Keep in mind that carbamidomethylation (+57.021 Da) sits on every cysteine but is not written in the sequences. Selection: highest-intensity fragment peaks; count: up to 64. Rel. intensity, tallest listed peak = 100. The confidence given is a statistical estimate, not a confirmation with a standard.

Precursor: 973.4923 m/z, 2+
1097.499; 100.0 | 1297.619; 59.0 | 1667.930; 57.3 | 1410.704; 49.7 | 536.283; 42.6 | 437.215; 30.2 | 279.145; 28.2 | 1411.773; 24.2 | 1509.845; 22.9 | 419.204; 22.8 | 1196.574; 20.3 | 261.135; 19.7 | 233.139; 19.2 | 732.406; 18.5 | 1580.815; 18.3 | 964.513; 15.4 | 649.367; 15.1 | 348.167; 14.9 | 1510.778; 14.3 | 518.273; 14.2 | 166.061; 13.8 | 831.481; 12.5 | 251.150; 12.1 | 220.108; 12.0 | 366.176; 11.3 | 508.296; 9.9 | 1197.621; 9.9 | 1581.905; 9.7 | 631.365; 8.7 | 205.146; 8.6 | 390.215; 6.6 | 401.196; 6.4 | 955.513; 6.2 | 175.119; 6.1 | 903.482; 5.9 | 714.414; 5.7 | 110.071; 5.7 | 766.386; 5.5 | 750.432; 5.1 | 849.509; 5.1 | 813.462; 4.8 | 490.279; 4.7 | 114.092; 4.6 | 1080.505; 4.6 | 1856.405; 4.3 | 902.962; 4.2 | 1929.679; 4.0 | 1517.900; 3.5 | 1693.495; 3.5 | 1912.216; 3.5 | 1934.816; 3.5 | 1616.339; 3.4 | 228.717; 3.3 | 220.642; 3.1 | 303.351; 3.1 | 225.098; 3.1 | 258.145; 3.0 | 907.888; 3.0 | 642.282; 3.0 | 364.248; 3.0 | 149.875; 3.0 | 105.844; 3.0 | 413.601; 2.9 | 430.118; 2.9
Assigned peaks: 175.119 -> y1; 390.215 -> y3; 1097.499 -> y9; 1196.574 -> y10; 1297.619 -> y11; 1410.704 -> y12; 1580.815 -> y14; 902.962 -> y16(2+); 279.145 -> b2; 366.176 -> b3; 437.215 -> b4; 536.283 -> b5; 649.367 -> b6; 261.135 -> b2-H2O; 348.167 -> b3-H2O; 419.204 -> b4-H2O; 518.273 -> b5-H2O; 631.365 -> b6-H2O; 732.406 -> b7-H2O; 831.481 -> b8-H2O; 114.092 -> a1; 251.150 -> a2; 225.098 -> internal HS; 258.145 -> internal SAV; 110.071 -> imm(H)
Match: (ac)-VHSAVITVPAYFNDSQR (confidence 99%)
Mods: acetylation on the N-terminus; Chemical formula: C87H132N24O27; Calculated mass: 1944.9694 Da; Bond coverage: 10 of 16; Taxon: Homo sapiens; Order taken from the database: P9-D14, S15-Q16

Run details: Source organism: Homo sapiens. Cleaved with trypsin. Fragmentation method: HCD.